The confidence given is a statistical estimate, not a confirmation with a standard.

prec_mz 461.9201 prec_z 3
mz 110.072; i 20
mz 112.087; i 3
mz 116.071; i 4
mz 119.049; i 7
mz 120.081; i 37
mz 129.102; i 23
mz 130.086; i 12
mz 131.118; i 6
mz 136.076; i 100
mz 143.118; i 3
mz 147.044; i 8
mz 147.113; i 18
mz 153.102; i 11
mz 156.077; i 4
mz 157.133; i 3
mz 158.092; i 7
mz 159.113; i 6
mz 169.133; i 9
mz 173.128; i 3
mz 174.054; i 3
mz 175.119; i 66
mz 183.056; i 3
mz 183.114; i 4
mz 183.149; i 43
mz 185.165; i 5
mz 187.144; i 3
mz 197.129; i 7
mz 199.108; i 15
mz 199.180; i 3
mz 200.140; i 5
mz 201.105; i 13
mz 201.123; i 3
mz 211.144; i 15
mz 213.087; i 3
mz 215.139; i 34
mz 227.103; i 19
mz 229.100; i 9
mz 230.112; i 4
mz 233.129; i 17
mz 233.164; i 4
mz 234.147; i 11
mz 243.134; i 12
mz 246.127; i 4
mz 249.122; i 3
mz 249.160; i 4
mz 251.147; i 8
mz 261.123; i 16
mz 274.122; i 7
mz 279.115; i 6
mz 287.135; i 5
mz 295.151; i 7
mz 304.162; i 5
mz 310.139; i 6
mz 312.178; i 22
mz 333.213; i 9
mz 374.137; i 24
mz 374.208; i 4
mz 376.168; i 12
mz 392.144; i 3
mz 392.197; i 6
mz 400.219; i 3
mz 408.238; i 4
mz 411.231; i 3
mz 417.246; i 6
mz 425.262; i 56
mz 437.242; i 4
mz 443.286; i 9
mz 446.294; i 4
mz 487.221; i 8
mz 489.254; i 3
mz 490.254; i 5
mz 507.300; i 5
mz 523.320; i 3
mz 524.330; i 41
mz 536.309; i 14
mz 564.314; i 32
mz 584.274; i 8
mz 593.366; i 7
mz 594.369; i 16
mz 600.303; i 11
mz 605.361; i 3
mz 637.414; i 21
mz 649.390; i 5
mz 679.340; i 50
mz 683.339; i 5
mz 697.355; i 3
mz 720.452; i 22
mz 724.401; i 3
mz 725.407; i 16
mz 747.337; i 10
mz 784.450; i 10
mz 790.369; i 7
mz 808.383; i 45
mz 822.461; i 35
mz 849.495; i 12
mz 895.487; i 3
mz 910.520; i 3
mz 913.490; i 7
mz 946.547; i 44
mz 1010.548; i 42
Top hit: YPLPEM[+15.9949]IVIHR, probability 99%
Modifications: oxidation on M6; Calculated mass: 1382.7380 Da; Precursor mass error: +0.3 ppm; Species: Spodoptera frugiperda; Stretches of unproven order: Y1-P2
Interpreted peaks: 110.07 is H immonium; 112.09 is R-NH3 immonium; 136.08 is Y immonium; 158.09 is y1-NH3; 175.12 is y1; 233.13 is a2; 261.12 is b2; 295.15 is y2-NH3; 312.18 is y2; 374.14 is internal PEM[+15.9949]; 374.21 is b3; 408.24 is y3-NH3; 425.26 is y3; 437.24 is internal PLPE; 487.22 is internal LPEM[+15.9949]; 507.30 is y4-NH3; 524.33 is y4; 584.27 is internal PLPEM[+15.9949]; 600.30 is b5; 637.41 is y5; 683.34 is b6-CH4SO; 697.36 is internal PLPEM[+15.9949]I; 720.45 is y6-CH4SO; 747.34 is b6; 784.45 is y6; 849.50 is y7-CH4SO; 895.49 is y7-H2O; 913.49 is y7; 946.55 is y8-CH4SO; 1010.55 is y8

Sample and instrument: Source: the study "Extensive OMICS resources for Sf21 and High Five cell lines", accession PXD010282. The study covers Spodoptera frugiperda and Trichoplusia ni. The sample: strain: Sf21; material: cells; extract: tryptic peptides, high pH reversed-phase prefractionated; method: MaxQuant Andromeda peak list, HCD FTMS. Proteins were subjected to digestion with trypsin. The software merged each recognised isotope cluster into one peak at charge 1.